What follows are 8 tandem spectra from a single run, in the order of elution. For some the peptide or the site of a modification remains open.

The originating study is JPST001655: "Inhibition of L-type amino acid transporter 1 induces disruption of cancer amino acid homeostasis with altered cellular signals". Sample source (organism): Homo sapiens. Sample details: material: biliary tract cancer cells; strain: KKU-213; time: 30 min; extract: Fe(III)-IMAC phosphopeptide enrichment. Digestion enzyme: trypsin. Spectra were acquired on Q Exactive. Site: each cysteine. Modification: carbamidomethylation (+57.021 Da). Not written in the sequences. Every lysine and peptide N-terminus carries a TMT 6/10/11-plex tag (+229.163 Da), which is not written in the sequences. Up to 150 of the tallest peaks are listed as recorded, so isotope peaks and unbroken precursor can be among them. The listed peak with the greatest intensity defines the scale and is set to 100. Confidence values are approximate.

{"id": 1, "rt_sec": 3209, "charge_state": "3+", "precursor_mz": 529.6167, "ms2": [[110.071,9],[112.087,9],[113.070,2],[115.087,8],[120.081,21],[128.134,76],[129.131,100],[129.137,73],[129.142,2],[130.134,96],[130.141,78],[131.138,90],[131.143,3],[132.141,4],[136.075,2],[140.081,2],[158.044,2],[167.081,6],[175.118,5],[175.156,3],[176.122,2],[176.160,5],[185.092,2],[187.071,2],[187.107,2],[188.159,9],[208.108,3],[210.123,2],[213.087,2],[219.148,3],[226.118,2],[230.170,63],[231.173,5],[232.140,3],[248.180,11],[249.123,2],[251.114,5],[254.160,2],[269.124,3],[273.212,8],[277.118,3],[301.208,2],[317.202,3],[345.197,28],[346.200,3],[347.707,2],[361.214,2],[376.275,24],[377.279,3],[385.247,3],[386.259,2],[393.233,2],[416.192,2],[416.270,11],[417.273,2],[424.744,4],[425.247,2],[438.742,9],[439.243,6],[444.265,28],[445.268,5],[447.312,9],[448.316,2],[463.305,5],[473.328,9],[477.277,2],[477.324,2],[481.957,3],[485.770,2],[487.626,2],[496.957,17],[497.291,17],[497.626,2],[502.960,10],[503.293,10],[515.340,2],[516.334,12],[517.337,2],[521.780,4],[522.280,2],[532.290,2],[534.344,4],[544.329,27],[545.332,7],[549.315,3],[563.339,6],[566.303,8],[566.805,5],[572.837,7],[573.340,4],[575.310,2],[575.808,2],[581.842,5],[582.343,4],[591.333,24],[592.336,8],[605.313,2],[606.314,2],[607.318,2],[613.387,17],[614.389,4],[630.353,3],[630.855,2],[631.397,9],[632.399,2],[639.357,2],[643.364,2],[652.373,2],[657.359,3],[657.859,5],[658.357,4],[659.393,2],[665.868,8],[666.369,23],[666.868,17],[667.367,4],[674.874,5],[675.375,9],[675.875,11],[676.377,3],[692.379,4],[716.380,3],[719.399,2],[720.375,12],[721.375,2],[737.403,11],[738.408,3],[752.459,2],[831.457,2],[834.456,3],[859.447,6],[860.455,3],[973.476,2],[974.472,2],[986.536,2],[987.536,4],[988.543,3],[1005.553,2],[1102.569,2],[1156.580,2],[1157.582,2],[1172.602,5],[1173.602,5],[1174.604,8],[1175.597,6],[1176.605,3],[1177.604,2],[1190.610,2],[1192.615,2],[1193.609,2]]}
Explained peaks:
112.087,imm R-17
120.081,imm F
128.134,reporter
129.131,reporter
129.137,reporter
129.142,reporter
130.134,reporter
130.141,reporter
131.138,reporter
131.143,reporter
132.141,reporter 13C
230.170,intact tag
231.173,intact tag 13C
317.202,a1
345.197,b1
346.200,b1 13C
376.275,y1
377.279,y1 13C
385.247,y5-98^2
416.270,a2
417.273,a2 13C
438.742,b5^2
439.243,b5^2 13C
444.265,b2
445.268,b2 13C
447.312,y2
448.316,y2 13C
496.957,prec-98^3
497.291,prec-98^3 13C
497.626,prec-98^3 13C2
516.334,y3-98
517.337,y3-98 13C
521.780,b7-98^2
522.280,b7-98^2 13C
532.290,int(VFER)
563.339,a3
572.837,y8-98^2
573.340,y8-98^2 13C
591.333,b3
592.336,b3 13C
613.387,y4-98
614.389,y4-98 13C
692.379,a4
720.375,b4
721.375,b4 13C
859.447,b5-17
860.455,b5-17 13C
Putative IDs:
1. DVFERPS[Phospho]AK (confident)
Modified residues: phosphorylation on S7 | Elemental formula: C62[13C]8H114N15[15N]2O22P | Order not shown by the fragments: P6-S7

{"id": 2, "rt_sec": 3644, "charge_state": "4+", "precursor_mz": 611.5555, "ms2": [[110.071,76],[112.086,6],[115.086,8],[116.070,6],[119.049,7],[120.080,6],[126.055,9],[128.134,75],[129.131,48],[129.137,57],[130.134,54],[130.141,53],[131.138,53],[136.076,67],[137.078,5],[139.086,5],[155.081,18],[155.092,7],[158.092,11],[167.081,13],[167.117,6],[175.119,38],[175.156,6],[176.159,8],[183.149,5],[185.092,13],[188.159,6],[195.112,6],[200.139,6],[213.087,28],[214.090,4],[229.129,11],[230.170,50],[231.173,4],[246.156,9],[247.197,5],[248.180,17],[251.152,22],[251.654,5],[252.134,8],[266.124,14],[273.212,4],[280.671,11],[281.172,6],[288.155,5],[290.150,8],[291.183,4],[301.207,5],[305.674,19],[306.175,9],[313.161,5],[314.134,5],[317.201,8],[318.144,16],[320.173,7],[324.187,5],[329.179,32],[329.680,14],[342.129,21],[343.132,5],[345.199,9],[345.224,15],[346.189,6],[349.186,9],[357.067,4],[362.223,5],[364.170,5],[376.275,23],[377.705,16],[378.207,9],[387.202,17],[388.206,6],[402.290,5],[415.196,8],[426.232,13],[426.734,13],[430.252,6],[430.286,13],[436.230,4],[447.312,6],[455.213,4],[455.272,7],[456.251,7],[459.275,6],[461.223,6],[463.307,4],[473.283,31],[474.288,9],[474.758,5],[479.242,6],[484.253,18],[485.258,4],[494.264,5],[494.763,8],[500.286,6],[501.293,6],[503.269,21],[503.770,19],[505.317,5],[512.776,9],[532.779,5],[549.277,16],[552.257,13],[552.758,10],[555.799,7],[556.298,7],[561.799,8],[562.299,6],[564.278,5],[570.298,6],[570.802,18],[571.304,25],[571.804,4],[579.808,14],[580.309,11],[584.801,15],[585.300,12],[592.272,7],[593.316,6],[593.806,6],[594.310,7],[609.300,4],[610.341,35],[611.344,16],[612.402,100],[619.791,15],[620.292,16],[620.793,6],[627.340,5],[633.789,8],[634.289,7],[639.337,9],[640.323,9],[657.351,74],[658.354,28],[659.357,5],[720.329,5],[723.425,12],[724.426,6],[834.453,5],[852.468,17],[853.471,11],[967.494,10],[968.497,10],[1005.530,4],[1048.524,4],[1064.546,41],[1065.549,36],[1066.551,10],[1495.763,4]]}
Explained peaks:
110.071,imm H
112.086,imm R-17
128.134,reporter
129.131,reporter
129.137,reporter
130.134,reporter
130.141,reporter
131.138,reporter
136.076,imm Y
137.078,imm Y 13C
155.081,int(PG)
158.092,y1-17
167.117,int(PP-28)
175.119,y1
185.092,int(PD-28)
195.112,int(PP)
213.087,int(PD)
214.090,int(PD) 13C
229.129,y2-17
230.170,intact tag
231.173,intact tag 13C
246.156,y2
251.152,b2^2
251.654,b2^2 13C
252.134,int(PPG)
266.124,int(HQ)
305.674,y5^2
306.175,y5^2 13C
317.201,a1
318.144,int(PGY)
329.179,b4-98^2
329.680,b4-98^2 13C
342.129,int(PDE)
343.132,int(PDE) 13C
345.199,b1
345.224,y3
349.186,int(PPPG)
377.705,b5-98^2
378.207,b5-98^2 13C
415.196,int(PPGY)
426.232,b6-98^2
426.734,y7^2
436.230,int(HQVA)
455.213,int(IPDE)
455.272,y4-18
456.251,y4-17
473.283,y4
474.288,y4 13C
474.758,b7-98^2
484.253,y8^2
501.293,b2
503.269,b8-98^2
503.770,b8-98^2 13C
532.779,y9^2
552.257,b8^2
552.758,b8^2 13C
571.304,b3-17
584.801,b9-98^2
585.300,b9-98^2 13C
592.272,int(PDELH)
593.316,y5-17
633.789,b9^2
634.289,b9^2 13C
657.351,b4-98
658.354,b4-98 13C
659.357,b4-98 13C2
720.329,int(PDELHQ)
723.425,y6
724.426,y6 13C
834.453,y7-18
852.468,y7
853.471,y7 13C
967.494,y8
968.497,y8 13C
1005.530,b8-98
1064.546,y9
1065.549,y9 13C
1066.551,y9 13C2
Putative IDs:
1. DRSS[Phospho]PPPGYIPDELHQVAR (fairly confident)
2. DRS[Phospho]SPPPGYIPDELHQVAR (doubtful)
These differ only in where the modification sits.
Modified residues: phosphorylation on S4 | Elemental formula: C101[13C]4H165N29[15N]O35P | Order not shown by the fragments: S3-G8

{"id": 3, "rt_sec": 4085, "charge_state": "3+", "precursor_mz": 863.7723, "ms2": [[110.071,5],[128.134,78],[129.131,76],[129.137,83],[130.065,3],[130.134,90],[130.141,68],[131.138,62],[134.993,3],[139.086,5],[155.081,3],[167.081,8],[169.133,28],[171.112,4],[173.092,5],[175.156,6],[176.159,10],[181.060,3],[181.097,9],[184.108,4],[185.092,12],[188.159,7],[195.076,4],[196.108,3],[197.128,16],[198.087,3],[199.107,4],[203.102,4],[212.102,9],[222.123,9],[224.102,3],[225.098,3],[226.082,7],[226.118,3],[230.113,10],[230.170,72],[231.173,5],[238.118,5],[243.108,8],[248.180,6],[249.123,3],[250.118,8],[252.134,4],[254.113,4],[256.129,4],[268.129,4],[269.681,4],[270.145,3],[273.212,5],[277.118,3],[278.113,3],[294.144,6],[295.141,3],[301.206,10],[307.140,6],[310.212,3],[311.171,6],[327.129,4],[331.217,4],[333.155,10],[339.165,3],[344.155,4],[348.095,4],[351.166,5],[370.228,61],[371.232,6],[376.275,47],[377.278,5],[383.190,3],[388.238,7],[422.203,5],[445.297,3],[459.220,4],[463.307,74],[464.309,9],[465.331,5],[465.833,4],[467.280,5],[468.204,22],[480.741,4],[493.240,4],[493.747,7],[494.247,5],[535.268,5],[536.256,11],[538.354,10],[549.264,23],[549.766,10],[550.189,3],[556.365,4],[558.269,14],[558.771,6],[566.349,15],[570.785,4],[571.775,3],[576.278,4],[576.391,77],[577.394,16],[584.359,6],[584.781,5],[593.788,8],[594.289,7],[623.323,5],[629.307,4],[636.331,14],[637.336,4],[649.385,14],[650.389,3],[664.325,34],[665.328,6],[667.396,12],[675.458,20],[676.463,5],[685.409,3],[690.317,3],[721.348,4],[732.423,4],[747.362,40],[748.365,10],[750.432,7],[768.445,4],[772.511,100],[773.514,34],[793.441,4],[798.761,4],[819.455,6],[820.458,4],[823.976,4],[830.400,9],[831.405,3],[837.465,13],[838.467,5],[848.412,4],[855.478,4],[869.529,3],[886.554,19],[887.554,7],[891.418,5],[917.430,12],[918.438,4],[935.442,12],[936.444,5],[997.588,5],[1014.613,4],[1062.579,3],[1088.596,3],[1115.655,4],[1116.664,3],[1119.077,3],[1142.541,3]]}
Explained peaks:
128.134,reporter
129.131,reporter
129.137,reporter
130.134,reporter
130.141,reporter
131.138,reporter
155.081,int(TA-18)
169.133,int(PV-28)
171.112,int(PT-28)
173.092,int(TA)
181.097,int(PT-18)
184.108,int(NP-28)
185.092,int(TT-18)
197.128,int(PV)
199.107,int(PT)
203.102,int(TT)
212.102,int(NP)
230.113,int(TQ)
230.170,intact tag
231.173,intact tag 13C
243.108,int(QN)
252.134,int(PTA-18)
270.145,int(PTA)
273.212,a1
301.206,b1
310.212,int(PVL)
311.171,int(NPV)
344.155,int(TQN)
370.228,b2-98
371.232,b2-98 13C
376.275,y1
377.278,y1 13C
445.297,y2-18
463.307,y2
464.309,y2 13C
467.280,b3-98
468.204,b2
566.349,b4-98
576.391,y3
577.394,y3 13C
636.331,a4
637.336,a4 13C
664.325,b4
665.328,b4 13C
667.396,b5-98
675.458,y4
676.463,y4 13C
747.362,b5-18
748.365,b5-18 13C
768.445,b6-98
772.511,y5
773.514,y5 13C
848.412,b6-18
869.529,y6-17
886.554,y6
887.554,y6 13C
935.442,b7-98
936.444,b7-98 13C
997.588,y7-17
1014.613,y7
1115.655,y8
1116.664,y8 13C
Putative IDs:
1. AS[Phospho]PVTTS[Phospho]PTAATTQNPVLSK (leaning)
2. AS[Phospho]PVTTSPTAAT[Phospho]TQNPVLSK (doubtful)
3. AS[Phospho]PVTTSPT[Phospho]AATTQNPVLSK (doubtful)
These differ only in where the modification sits.

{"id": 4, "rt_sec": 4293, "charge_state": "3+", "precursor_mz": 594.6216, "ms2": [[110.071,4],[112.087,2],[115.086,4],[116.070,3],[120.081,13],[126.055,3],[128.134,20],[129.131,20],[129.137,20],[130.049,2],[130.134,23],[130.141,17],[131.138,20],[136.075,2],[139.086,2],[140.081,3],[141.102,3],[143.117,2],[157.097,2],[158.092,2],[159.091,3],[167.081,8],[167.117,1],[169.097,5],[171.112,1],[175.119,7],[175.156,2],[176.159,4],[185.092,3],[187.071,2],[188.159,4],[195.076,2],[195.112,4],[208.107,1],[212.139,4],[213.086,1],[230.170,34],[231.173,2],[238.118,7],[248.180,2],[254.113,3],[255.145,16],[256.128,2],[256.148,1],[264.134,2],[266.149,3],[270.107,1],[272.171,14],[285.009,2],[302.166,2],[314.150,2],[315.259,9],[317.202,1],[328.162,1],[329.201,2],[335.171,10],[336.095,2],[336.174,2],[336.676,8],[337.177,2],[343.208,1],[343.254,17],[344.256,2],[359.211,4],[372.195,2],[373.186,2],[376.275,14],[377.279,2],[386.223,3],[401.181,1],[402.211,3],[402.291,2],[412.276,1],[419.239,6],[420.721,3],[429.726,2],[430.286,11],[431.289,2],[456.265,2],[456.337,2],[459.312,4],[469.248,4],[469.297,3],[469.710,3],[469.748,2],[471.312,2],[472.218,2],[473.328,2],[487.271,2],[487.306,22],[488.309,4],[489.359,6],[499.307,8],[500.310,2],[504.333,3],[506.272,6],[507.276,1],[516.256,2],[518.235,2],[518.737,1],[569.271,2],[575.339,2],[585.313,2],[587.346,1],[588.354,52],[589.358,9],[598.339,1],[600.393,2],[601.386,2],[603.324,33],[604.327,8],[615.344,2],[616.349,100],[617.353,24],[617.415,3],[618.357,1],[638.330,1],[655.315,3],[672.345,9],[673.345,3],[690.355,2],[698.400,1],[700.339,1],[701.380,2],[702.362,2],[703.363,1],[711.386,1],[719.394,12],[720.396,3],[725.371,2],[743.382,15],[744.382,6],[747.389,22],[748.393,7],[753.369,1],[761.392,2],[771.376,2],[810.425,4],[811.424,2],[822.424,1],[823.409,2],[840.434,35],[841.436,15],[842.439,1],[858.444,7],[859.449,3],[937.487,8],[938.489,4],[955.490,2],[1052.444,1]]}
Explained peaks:
112.087,imm R-17
120.081,imm F
128.134,reporter
129.131,reporter
129.137,reporter
130.134,reporter
130.141,reporter
131.138,reporter
141.102,int(PA-28)
157.097,int(PS-28)
158.092,y1-17
167.081,int(PS-18)
167.117,int(PP-28)
169.097,int(PA)
175.119,y1
185.092,int(PS)
187.071,int(GE)
195.112,int(PP)
230.170,intact tag
231.173,intact tag 13C
255.145,y2-17
256.148,y2-17 13C
266.149,int(PPA)
272.171,y2
302.166,y5^2
315.259,a1
336.095,int(PAS[Phospho])
336.676,y6-98^2
337.177,y6-98^2 13C
343.254,b1
344.256,b1 13C
372.195,y7-98^2
402.211,y3-17
402.291,a2
412.276,b2-18
419.239,y3
420.721,y8-98^2
430.286,b2
431.289,b2 13C
459.312,a3
469.248,y9-98^2
469.297,b3-18
469.710,y8^2
469.748,y9-98^2 13C
487.306,b3
488.309,b3 13C
506.272,y4
507.276,y4 13C
518.235,y9^2
518.737,y9^2 13C
585.313,y5-18
588.354,a4
589.358,a4 13C
598.339,b4-18
603.324,y5
604.327,y5 13C
616.349,b4
617.353,b4 13C
618.357,b4 13C2
672.345,y6-98
673.345,y6-98 13C
719.394,a5
720.396,a5 13C
743.382,y7-98
744.382,y7-98 13C
747.389,b5
748.393,b5 13C
840.434,y8-98
841.436,y8-98 13C
842.439,y8-98 13C2
937.487,y9-98
938.489,y9-98 13C
Putative IDs:
1. LSGEMPPAS[Phospho]PSFPR (confident)
Modified residues: phosphorylation on S9 | Elemental formula: C73[13C]4H122N18[15N]O25PS | Order not shown by the fragments: P7-S9

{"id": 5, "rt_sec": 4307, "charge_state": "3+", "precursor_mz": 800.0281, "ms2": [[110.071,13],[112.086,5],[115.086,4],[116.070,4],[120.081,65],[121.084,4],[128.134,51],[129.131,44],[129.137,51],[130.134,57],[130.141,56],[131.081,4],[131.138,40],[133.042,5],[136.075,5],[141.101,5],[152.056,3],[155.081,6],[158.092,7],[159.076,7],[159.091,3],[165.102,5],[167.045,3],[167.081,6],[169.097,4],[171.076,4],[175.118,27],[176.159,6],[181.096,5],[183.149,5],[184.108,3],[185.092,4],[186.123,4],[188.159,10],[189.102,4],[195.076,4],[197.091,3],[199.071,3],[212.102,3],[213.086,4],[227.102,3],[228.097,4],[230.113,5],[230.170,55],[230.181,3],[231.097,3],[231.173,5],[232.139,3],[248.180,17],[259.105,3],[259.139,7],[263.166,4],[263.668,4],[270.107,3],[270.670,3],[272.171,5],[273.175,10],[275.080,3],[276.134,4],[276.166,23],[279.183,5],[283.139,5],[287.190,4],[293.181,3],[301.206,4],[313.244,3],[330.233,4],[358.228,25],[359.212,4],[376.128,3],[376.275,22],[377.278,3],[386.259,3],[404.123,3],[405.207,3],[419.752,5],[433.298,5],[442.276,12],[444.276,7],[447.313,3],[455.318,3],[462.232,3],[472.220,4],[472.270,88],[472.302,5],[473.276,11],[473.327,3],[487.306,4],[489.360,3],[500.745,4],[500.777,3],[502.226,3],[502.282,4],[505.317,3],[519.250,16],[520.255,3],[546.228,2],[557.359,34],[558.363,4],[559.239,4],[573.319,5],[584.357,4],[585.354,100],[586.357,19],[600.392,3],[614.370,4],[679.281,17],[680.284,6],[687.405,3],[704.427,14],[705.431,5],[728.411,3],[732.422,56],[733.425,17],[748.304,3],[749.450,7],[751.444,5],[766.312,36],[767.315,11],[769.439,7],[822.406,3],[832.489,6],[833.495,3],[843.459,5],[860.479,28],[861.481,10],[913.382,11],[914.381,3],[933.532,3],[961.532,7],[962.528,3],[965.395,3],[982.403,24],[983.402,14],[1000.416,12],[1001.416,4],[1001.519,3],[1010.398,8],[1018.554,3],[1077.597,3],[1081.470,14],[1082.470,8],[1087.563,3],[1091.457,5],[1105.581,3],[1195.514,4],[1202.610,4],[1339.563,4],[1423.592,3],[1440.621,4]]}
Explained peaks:
112.086,imm R-17
120.081,imm F
121.084,imm F 13C
128.134,reporter
129.131,reporter
129.137,reporter
130.134,reporter
130.141,reporter
131.081,int(TG-28)
131.138,reporter
133.042,imm C(cam)
158.092,y1-17
159.076,int(TG)
175.118,y1
212.102,int(QT-18)
213.086,int(ET-18)
230.113,int(QT)
230.170,intact tag
231.097,int(ET)
231.173,intact tag 13C
259.105,int(GSN)
259.139,y2-17
275.080,int(CGG)
276.134,int(FQ)
276.166,y2
330.233,a1
358.228,b1
404.123,int(CGGE)
405.207,y3
444.276,a2
462.232,y4
472.270,b2
473.276,b2 13C
502.226,y5-17
519.250,y5
520.255,y5 13C
557.359,a3
558.363,a3 13C
585.354,b3
586.357,b3 13C
679.281,y6
680.284,y6 13C
704.427,a4
705.431,a4 13C
732.422,b4
733.425,b4 13C
748.304,y7-18
766.312,y7
767.315,y7 13C
832.489,a5
833.495,a5 13C
843.459,b5-17
860.479,b5
861.481,b5 13C
913.382,y8
914.381,y8 13C
933.532,a6
961.532,b6
962.528,b6 13C
982.403,y9-98
983.402,y9-98 13C
1001.519,b7-17
1018.554,b7
1081.470,y10-98
1082.470,y10-98 13C
1087.563,b8-18
1105.581,b8
1195.514,y11-98
1339.563,y13-98
1440.621,y14-98
Putative IDs:
1. QNLFQTGSNVS[Phospho]FSCGGETR (confident)
Modified residues: phosphorylation on S11 | Elemental formula: C94[13C]4H154N28[15N]O37PS | Order not shown by the fragments: N9-S11

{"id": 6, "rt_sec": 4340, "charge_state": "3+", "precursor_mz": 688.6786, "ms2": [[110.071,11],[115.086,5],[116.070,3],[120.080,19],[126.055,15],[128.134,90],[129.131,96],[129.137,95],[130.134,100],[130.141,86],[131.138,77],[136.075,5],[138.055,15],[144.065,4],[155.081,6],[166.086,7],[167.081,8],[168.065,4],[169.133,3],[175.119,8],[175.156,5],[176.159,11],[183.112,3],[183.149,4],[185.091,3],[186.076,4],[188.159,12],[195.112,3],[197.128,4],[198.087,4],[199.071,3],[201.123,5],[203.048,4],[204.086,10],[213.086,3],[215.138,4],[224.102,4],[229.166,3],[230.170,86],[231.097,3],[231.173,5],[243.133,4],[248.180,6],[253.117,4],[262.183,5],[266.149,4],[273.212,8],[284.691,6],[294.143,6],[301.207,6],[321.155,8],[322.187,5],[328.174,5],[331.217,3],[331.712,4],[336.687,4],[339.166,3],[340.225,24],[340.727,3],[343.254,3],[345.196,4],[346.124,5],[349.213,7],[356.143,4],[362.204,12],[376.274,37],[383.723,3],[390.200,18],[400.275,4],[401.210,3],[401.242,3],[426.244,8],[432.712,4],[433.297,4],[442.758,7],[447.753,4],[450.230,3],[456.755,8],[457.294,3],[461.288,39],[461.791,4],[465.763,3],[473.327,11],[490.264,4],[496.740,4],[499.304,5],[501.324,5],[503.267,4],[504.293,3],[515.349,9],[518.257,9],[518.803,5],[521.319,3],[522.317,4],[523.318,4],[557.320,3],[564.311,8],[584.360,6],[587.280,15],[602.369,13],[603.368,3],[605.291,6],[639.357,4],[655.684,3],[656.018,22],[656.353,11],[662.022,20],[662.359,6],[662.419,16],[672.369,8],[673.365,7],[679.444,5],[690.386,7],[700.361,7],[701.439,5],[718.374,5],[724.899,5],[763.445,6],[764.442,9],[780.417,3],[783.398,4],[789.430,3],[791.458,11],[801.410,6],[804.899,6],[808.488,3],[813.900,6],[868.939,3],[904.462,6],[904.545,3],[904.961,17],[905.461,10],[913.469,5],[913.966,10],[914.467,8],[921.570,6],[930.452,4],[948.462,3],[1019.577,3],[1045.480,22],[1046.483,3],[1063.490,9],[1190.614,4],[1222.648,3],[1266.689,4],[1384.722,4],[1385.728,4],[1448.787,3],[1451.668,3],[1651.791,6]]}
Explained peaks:
120.080,imm F
128.134,reporter
129.131,reporter
129.137,reporter
130.134,reporter
130.141,reporter
131.138,reporter
230.170,intact tag
231.173,intact tag 13C
331.712,y3-17^2
340.225,y3^2
340.727,y3^2 13C
346.124,int(TED)
362.204,a1
376.274,y1
390.200,b1
461.288,y5^2
461.791,y5^2 13C
490.264,a2
515.349,y2-17
518.257,b2
518.803,y6^2
587.280,b3-98
656.018,prec-98^3
656.353,prec-98^3 13C
662.419,y3-17
679.444,y3
690.386,y9^2
700.361,b4-98
724.899,y10-98^2
791.458,y4-17
801.410,b5-98
808.488,y4
904.545,y5-17
921.570,y5
930.452,b6-98
1019.577,y6-17
1045.480,b7-98
1046.483,b7-98 13C
1266.689,y8
1448.787,y10-98
Putative IDs:
1. CQS[Phospho]LTEDLEFRK (leaning)
2. CQSLT[Phospho]EDLEFRK (doubtful)
These differ only in where the modification sits.

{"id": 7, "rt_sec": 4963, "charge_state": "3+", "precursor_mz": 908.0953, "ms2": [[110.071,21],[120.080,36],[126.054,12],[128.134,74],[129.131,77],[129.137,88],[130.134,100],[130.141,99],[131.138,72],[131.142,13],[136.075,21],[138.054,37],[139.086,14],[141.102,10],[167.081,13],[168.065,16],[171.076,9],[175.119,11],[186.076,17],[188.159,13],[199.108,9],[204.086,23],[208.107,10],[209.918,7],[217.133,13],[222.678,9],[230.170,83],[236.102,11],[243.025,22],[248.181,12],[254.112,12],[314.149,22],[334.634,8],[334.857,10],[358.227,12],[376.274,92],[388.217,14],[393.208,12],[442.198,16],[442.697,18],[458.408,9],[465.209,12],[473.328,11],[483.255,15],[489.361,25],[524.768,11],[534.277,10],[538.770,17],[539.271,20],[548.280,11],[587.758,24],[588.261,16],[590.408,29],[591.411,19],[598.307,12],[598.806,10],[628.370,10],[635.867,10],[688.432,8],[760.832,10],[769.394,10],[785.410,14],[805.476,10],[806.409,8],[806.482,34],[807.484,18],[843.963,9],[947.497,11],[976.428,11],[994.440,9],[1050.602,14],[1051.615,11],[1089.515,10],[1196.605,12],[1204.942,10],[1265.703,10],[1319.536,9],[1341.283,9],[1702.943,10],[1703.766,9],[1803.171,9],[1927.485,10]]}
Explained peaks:
120.080,imm F
128.134,reporter
129.131,reporter
129.137,reporter
130.134,reporter
130.141,reporter
131.138,reporter
131.142,reporter
136.075,imm Y
230.170,intact tag
358.227,b1
376.274,y1
393.208,b5-98^2
442.198,b5^2
442.697,b5^2 13C
489.361,y2
538.770,b7-98^2
539.271,b7-98^2 13C
587.758,b7^2
588.261,b7^2 13C
590.408,y3
591.411,y3 13C
785.410,b5-98
806.482,y5
807.484,y5 13C
1050.602,y7
Putative IDs:
1. QRSS[Phospho]DYQFPSS[Phospho]PFTDTLK (doubtful)
2. QRS[Phospho]SDYQFPSS[Phospho]PFTDTLK (doubtful)
3. QRSS[Phospho]DYQFPS[Phospho]SPFTDTLK (doubtful)
4. QRS[Phospho]SDYQFPS[Phospho]SPFTDTLK (doubtful)
These differ only in where the modification sits.

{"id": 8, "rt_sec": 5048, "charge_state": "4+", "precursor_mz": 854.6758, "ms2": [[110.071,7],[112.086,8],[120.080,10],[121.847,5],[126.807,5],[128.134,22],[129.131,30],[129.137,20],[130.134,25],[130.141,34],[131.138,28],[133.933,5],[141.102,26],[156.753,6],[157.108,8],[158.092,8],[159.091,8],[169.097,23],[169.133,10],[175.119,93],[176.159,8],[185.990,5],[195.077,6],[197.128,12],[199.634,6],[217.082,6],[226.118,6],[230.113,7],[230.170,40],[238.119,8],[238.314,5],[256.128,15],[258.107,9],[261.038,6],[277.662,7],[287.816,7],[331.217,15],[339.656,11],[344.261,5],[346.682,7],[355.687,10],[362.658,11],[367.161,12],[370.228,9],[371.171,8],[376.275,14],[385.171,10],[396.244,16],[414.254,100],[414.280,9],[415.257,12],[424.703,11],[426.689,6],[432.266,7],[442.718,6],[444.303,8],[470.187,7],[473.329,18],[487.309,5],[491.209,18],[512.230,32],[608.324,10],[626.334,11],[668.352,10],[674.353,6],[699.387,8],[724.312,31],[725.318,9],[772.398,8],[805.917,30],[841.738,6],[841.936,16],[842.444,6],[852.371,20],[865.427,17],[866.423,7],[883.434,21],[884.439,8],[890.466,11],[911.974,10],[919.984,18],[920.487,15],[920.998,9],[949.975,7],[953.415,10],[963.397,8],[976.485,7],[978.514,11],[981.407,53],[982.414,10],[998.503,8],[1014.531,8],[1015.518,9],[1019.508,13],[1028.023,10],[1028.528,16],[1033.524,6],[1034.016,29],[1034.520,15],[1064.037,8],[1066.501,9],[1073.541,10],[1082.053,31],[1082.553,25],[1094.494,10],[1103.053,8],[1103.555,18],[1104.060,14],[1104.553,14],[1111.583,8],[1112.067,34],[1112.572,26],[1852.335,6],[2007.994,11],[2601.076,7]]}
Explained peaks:
112.086,imm R-17
128.134,reporter
129.131,reporter
129.137,reporter
130.134,reporter
130.141,reporter
131.138,reporter
157.108,y1-18
158.092,y1-17
159.091,imm W
175.119,y1
230.170,intact tag
238.119,int(PAS-18)
256.128,int(PAS)
331.217,b1
371.171,int(PWS)
385.171,int(PASE)
414.254,b2-98
415.257,b2-98 13C
444.303,y3
470.187,int(PDQE)
512.230,b2
626.334,b4-98
668.352,int(PVWER)
724.312,b4
725.318,b4 13C
852.371,b5
883.434,b6-98
884.439,b6-98 13C
919.984,y14^2
920.487,y14^2 13C
953.415,a6
963.397,b6-18
981.407,b6
982.414,b6 13C
1019.508,y16-17^2
1028.023,y16^2
1028.528,y16^2 13C
1066.501,a7
1094.494,b7
1103.053,y18-18^2
1103.555,y18-17^2
1104.060,y18-17^2 13C
1104.553,y18-17^2 13C2
1112.067,y18^2
1112.572,y18^2 13C
Putative IDs:
1. TT[Phospho]PDQELVPASEPVWERPWSVEEIRR (fairly confident)
Modified residues: phosphorylation on T2 | Elemental formula: C146[13C]4H233N39[15N]O49P | Order not shown by the fragments: P3-D4, P9-A10, S11-E12, P13-E23, I24-R25